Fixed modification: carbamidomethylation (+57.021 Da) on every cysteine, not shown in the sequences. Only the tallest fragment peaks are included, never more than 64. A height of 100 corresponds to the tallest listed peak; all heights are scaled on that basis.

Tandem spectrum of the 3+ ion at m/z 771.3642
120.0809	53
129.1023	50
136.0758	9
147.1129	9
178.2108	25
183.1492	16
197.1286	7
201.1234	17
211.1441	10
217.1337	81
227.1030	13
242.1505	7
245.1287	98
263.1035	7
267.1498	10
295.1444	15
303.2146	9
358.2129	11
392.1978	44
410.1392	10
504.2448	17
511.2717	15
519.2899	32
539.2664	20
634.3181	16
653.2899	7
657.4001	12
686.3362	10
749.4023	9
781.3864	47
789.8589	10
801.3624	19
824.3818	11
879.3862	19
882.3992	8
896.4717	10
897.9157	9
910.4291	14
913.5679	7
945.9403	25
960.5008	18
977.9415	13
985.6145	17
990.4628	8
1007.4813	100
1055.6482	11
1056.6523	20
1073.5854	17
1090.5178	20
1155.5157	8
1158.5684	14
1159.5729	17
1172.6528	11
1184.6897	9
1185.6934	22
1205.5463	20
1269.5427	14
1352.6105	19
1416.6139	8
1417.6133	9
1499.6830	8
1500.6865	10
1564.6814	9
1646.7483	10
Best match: FPIPFFFFDM[Oxidation]PEFDSERK
Estimated confidence: 0.99
Close rivals: none
Error: +2.1 ppm
Backbone bonds with an ion: 13 of 17
Neutral mass: 2311.071 Da
Fragment assignments: 120.0809 imm F; 129.1023 y1-18; 147.1129 y1; 183.1492 internal PI-28; 211.1441 internal PI; 217.1337 a2; 227.1030 internal PE; 245.1287 b2; 263.1035 internal FD; 267.1498 internal FF-28; 295.1444 internal FF; 303.2146 y2; 358.2129 b3; 392.1978 internal PFF; 410.1392 internal FDM[Oxidation]; 504.2448 y8(2+); 519.2899 y4; 539.2664 internal PFFF; 634.3181 y5; 686.3362 internal PFFFF; 749.4023 b6; 781.3864 y6; 801.3624 internal PFFFFD; 896.4717 b7; 910.4291 y7; 945.9403 y15-64(2+); 977.9415 y15(2+); 990.4628 y8-17; 1007.4813 y8; 1090.5178 y9-64; 1158.5684 b9; 1159.5729 b9 13C; 1205.5463 y10-64; 1269.5427 y10; 1352.6105 y11-64; 1416.6139 y11; 1417.6133 y11 13C; 1499.6830 y12-64; 1500.6865 y12-64 13C; 1646.7483 y13-64

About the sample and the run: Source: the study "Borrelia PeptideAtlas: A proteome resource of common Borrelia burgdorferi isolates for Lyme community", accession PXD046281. This one is from Borreliella burgdorferi. Experimental condition: run type: fraction series; strain: B31-5A4; extract: total proteome, high pH reversed-phase fractionation; fraction: fraction 11.